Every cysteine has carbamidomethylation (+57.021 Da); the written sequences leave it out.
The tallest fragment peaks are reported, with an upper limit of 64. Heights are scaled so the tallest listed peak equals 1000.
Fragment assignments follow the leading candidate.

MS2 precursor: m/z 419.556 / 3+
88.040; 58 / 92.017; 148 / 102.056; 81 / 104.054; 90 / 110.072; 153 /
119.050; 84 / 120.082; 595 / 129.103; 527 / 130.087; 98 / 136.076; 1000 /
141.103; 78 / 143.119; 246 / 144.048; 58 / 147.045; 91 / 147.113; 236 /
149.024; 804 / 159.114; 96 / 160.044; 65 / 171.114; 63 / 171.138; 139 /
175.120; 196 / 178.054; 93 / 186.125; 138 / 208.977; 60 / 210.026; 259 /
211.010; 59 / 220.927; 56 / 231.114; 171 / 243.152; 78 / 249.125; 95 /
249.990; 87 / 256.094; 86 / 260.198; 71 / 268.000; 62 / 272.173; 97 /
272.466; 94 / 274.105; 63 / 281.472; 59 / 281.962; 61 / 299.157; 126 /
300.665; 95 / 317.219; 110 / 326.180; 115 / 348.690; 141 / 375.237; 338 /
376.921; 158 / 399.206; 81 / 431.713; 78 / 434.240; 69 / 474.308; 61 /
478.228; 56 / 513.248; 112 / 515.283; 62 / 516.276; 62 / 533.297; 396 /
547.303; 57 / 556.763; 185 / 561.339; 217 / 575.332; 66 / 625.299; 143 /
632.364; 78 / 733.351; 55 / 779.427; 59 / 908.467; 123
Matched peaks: 136.076 [Imm-Y] | 120.082 [Imm-F] | 129.103 [y1-H2O] | 533.297 [y5] | 147.113 [y1] | 625.299 [b5] | 908.467 [y8] | 317.219 [y3] | 130.087 [y1-NH3] | 159.114 [y3++] | 256.094 [int. DTG-H2O] | 102.056 [Imm-E] | 632.364 [y6] | 260.198 [y2] | 274.105 [int. DTG] | 515.283 [y5-H2O] | 516.276 [y5-NH3] | 779.427 [y7] | 88.040 [Imm-D] | 547.303 [y10++] | 478.228 [b4]
Peptide call: YGKEFVDTGLK, firm
Mods: none | Theoretical neutral mass: 1255.6449 Da | Intensity explained: 42% | Bond coverage: 8 of 10 | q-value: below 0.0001

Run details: The proteins underwent trypsin digestion. Mass spectrometer used: Q Exactive.